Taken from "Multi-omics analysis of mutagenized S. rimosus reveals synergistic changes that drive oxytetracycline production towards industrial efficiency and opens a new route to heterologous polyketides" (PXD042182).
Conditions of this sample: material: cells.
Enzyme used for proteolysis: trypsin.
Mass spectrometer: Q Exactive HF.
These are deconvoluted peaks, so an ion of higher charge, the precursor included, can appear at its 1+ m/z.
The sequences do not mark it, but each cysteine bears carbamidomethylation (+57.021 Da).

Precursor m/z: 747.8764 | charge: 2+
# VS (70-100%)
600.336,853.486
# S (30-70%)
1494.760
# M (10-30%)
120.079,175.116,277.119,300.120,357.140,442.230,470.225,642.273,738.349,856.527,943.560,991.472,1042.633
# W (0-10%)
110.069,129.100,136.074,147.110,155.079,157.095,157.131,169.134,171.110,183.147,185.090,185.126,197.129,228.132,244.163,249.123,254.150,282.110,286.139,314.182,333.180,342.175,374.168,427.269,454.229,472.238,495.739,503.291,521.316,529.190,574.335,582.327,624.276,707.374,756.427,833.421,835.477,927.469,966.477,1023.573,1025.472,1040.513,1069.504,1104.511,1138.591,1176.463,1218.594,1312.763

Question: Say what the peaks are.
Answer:
147.110  y1 +K
333.180  y3 +GE
503.291  y5 +GI
600.336  y6 +P
756.427  y8 +GV
853.486  y9 +P
1023.573  y11 +GL
1138.591  y12 +D
357.140  b4
529.190  b6 +DG
642.273  b7 +L
582.327  y6-H2O
835.477  y9-H2O
254.150  internal PGV
282.110  internal DPS-H2O
286.139  internal DGL
300.120  internal DPS
454.229  internal PGIGE
470.225  internal PSDGL

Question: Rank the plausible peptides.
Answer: GDPSDGLPGVPGIGEK
Match confidence: 99%

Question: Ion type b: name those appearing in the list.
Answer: b4, b6 and b7.

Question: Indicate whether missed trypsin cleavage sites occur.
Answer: Zero missed sites.

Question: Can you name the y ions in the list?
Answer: y1, y3, y5, y6, y8, y9, y11 and y12.